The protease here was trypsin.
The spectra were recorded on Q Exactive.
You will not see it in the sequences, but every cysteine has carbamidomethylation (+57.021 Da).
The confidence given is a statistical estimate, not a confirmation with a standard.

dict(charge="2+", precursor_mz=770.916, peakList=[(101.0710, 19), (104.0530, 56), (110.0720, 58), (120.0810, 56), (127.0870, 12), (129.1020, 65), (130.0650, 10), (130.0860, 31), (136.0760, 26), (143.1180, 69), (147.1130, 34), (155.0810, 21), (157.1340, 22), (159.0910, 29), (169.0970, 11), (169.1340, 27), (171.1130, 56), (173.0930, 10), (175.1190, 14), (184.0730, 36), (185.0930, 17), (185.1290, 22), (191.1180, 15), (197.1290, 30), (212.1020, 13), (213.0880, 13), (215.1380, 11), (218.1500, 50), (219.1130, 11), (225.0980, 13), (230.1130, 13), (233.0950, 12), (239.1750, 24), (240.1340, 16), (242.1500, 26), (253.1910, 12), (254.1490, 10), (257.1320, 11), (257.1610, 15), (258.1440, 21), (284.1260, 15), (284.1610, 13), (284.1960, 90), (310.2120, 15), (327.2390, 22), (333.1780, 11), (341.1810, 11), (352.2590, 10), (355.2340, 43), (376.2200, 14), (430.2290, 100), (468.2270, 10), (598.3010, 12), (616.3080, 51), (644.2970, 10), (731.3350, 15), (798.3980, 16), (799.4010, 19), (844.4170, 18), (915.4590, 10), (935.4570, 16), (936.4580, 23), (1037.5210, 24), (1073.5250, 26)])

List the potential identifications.
  GLLALGTALDWPDAK (prob. 0.90)

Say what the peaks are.
ion	m/z
y1-H2O	129.1020
y1-NH3	130.0860
a2	143.1180
y1	147.1130
int(TA-H2O)	155.0810
int(LA-CO)	157.1340
imm(W)	159.0910
b2	171.1130
int(TA)	173.0930
int(PD-CO)	185.0930
int(LA)	185.1290
int(GTA-H2O)	212.1020
int(PD)	213.0880
y2	218.1500
int(GTA)	230.1130
int(ALG)	242.1500
int(PDA)	284.1260
b3	284.1960
a4	327.2390
y3	333.1780
b4	355.2340
y4	430.2290
y5-H2O	598.3010
y5	616.3080
y6	731.3350
y7	844.4170
y8	915.4590
y10	1073.5250